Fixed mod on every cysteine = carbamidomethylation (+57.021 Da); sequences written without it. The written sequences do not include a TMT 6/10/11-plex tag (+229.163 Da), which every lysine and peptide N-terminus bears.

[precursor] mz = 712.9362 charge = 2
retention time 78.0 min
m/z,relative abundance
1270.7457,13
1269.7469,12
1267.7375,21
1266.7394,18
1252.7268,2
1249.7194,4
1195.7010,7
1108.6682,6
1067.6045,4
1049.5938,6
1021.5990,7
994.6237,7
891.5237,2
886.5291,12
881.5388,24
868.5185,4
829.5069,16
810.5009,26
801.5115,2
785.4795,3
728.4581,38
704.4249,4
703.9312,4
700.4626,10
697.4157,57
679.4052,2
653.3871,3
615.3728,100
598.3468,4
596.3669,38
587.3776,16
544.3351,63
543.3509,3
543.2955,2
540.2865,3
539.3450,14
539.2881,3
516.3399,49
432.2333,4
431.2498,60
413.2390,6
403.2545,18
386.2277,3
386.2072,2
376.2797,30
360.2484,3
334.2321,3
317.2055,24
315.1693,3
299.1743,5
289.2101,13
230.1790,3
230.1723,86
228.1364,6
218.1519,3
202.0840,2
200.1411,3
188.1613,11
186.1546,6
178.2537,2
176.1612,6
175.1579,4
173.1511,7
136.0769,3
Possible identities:
* SNLAITGYK	confident, 99%
Modifications: only the fixed ones
Molecular formula: C59[13C]8H111N13[15N]2O18
Theoretical neutral mass: 1423.8441 Da
Explained intensity: 83%
Interpreted peaks: Y immonium at 136.0769 | internal NL-CO at 200.1411 | internal NL at 228.1364 | tag ion at 230.1723 | a1 at 289.2101 | internal NLA at 299.1743 | b1 at 317.2055 | y1 at 376.2797 | a2 at 403.2545 | b2-H2O at 413.2390 | b2 at 431.2498 | a3 at 516.3399 | y2 at 539.3450 | b3 at 544.3351 | a4 at 587.3776 | y3 at 596.3669 | b4-NH3 at 598.3468 | b4 at 615.3728 | y4-H2O at 679.4052 | y4 at 697.4157 | a5 at 700.4626 | precursor-H2O^2+ at 703.9312 | precursor-NH3^2+ at 704.4249 | b5 at 728.4581 | a6 at 801.5115 | y5 at 810.5009 | b6 at 829.5069 | b7-H2O at 868.5185 | y6 at 881.5388 | b7 at 886.5291 | y7 at 994.6237 | a8 at 1021.5990 | b8 at 1049.5938 | y8 at 1108.6682

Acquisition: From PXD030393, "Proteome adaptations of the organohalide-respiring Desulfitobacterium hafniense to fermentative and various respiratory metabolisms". The sample was prepared from Desulfitobacterium hafniense DCB-2. Experimental condition: strain: DCB-2; material: cells; extract: OFF-Gel peptide fraction; fraction: 12. Digest: trypsin. Acquisition details: instrument Orbitrap Fusion Lumos, fragmentation HCD.